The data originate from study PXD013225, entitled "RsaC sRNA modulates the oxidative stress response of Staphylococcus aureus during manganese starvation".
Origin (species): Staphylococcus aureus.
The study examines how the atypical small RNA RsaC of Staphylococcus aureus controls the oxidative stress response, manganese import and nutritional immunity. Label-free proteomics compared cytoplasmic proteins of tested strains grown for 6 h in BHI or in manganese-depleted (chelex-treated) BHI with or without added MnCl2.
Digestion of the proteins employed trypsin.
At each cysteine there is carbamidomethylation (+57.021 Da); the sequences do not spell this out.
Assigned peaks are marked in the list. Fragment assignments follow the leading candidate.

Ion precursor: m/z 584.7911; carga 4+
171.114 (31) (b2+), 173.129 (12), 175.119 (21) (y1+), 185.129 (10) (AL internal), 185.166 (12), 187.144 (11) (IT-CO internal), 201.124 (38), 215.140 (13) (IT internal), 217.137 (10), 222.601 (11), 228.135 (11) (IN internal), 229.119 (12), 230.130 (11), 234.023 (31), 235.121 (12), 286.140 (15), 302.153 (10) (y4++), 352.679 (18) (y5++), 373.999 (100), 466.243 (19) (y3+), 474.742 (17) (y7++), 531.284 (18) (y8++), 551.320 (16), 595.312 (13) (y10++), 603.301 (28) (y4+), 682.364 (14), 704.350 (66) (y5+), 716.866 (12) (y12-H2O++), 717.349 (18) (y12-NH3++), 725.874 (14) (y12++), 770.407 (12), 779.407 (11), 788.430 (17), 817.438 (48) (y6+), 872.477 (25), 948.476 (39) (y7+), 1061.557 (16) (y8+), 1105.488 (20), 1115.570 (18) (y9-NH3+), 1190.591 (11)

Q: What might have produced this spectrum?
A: GINQMRGENFGALMITHYQR (confidence 99%)

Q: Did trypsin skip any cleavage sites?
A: 1, C-terminal to R6.

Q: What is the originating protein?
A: ABC superfamily ATP binding cassette transporter, ABC protein (sufC, A0A0D1IDK8), residues 188 to 207; number of other genes with the same peptide: 2.